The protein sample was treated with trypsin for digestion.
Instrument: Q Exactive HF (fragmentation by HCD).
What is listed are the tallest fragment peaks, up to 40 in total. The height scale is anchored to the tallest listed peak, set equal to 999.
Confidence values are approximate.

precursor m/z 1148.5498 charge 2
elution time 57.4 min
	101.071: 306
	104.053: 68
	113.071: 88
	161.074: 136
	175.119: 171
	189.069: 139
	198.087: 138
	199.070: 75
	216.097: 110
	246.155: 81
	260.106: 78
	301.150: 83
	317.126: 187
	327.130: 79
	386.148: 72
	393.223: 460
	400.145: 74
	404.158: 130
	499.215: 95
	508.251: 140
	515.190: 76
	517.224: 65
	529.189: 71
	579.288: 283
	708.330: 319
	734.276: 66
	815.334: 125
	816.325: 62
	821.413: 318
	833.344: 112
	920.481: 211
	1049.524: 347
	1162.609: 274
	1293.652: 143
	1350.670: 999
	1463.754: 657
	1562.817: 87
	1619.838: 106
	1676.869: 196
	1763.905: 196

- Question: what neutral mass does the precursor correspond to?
  The value is 2295.085 Da, the product of (m/z − 1.00728) and 2.

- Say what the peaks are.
  175.119 = y1, 246.155 = y2, 393.223 = y3, 508.251 = y4, 579.288 = y5, 708.330 = y6, 821.413 = y7, 920.481 = y8, 1049.524 = y9, 1162.609 = y10, 1293.652 = y11, 1350.670 = y12, 1463.754 = y13, 1562.817 = y14, 1619.838 = y15, 1676.869 = y16, 1763.905 = y17, 189.069 = b2, 317.126 = b3, 404.158 = b4, 734.276 = b8, 833.344 = b9, 386.148 = b4-18, 515.190 = b5-18, 815.334 = b9-18, 816.325 = b9-17, 161.074 = a2, 198.087 = int QS-18, 216.097 = int QS, 260.106 = int MQ, 301.150 = int SGGV, 101.071 = imm. Q, 104.053 = imm. M

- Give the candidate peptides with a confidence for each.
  {"GMQSESGGVIGMIEVIEADFAR": "99%"}

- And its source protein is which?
  Tubulin-specific chaperone A (PCOR1329_LOCUS4157, A0ABN9PLZ8, Prorocentrum cordatum), residues 29 to 50.

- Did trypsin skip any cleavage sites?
  It has none.